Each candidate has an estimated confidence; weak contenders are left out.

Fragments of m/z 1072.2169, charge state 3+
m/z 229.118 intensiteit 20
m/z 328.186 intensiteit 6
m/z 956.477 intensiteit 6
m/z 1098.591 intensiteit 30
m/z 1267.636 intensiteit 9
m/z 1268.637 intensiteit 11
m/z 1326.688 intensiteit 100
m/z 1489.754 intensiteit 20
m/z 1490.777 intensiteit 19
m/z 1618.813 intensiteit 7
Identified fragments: {"1326.688": "y12", "1098.591": "y10", "1489.754": "y13", "229.118": "b2", "1268.637": "b13-H2O isotope", "1267.636": "b13-H2O", "1618.813": "y14", "956.477": "b10", "328.186": "b3"}
Hits: {"VEVGETQAAADITIVVEYPMPVQEVASNVR": "low"}
Observed mass: 3213.629 Da

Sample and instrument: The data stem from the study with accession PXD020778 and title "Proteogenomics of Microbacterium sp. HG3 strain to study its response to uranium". organism=Microbacterium sp. Proteolytic enzyme: trypsin. Measured on Q Exactive HF.